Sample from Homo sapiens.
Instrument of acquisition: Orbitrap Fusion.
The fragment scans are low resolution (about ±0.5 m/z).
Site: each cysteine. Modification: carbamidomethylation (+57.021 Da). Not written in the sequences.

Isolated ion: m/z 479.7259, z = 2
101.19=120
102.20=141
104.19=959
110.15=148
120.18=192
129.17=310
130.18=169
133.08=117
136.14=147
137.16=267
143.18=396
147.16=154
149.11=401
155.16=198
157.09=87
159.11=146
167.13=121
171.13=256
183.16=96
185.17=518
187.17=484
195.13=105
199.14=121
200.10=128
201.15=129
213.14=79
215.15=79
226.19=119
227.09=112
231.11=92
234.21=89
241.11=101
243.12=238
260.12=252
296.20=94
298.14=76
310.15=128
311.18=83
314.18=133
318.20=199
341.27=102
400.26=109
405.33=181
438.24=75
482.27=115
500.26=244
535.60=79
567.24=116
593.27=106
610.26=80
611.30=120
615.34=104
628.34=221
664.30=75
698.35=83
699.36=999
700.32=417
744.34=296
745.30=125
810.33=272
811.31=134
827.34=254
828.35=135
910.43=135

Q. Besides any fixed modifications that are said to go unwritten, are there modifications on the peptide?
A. Yes, the peptide bears a heavy SILAC label on R7.

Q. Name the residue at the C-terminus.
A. Arginine, written R.

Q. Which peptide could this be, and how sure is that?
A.
  MQAQWER[Label:13C(6)15N(4)] (confidence 99%)

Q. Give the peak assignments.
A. 699.36 y5; 185.17 y1; 700.32 y5 13C; 827.34 y6; 260.12 b2; 500.26 y3; 243.12 b2-17; 628.34 y4; 159.11 imm. W; 828.35 y6 13C; 314.18 y2 or b3-17; 167.13 y1-18; 611.30 y4-17; 482.27 y3-18; 296.20 y2-18; 610.26 y4-18

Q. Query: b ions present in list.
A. b2.